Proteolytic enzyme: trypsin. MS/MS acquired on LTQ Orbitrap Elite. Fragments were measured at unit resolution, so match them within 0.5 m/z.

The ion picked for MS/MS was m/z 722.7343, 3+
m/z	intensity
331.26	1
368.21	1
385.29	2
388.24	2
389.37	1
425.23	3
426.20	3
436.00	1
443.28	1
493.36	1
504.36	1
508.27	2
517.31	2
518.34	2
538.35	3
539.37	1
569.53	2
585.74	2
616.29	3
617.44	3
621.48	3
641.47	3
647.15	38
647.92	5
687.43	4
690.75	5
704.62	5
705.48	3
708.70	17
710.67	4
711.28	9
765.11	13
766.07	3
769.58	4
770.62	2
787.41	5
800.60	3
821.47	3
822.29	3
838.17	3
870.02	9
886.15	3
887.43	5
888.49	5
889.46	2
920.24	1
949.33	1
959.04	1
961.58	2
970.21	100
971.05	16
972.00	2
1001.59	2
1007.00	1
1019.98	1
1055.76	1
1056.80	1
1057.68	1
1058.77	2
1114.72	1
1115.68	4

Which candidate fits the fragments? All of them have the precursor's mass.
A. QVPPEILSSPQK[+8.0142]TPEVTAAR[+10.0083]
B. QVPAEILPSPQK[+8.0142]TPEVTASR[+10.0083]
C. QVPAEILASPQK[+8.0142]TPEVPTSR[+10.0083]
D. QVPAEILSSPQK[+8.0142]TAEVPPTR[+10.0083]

Which one? B, QVPAEILPSPQK[+8.0142]TPEVTASR[+10.0083]. Matching the b and y ions to the spectrum gives 4 for A, 12 for B, 9 for C and 8 for D.

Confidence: secure
Peaks accounted for: y(7)++ = 385.29; y(11)++ = 616.29; y(18)+++ = 647.15; y(13)++ = 708.70; y(14)++ = 765.11; y(7) = 769.58; y(7) isotope = 770.62; y(15)++ = 821.47; y(16)++ = 886.15; y(18)++ = 970.21